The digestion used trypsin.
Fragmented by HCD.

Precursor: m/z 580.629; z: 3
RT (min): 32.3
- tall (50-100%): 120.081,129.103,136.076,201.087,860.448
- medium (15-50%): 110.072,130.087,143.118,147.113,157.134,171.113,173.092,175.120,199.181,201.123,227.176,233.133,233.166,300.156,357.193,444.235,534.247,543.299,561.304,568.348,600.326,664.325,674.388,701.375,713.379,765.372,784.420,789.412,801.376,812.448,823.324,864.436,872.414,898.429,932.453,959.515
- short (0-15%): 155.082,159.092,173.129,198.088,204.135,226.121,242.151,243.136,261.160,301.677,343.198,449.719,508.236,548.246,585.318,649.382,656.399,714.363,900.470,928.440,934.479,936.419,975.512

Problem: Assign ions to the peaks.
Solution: {"136.076": "Imm-Y", "175.120": "y1", "701.375": "y6-CH4SO", "713.379": "b6", "600.326": "y5-CH4SO", "765.372": "y6", "864.436": "y7-CH4SO", "357.193": "b6++", "812.448": "b7", "664.325": "y5", "233.133": "a2", "444.235": "y3-CH4SO", "585.318": "b5", "159.092": "Imm-W", "975.512": "b8", "508.236": "y3", "928.440": "y7", "649.382": "b6-CH4SO"}

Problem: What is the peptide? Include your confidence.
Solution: IM(+15.99)RPAQVYTGVWM(+15.99)R (0.99)

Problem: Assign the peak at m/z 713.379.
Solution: The peak at m/z 713.379 is assigned to b6, which represents the first 6 residues (IMRPAQ), charge 1+.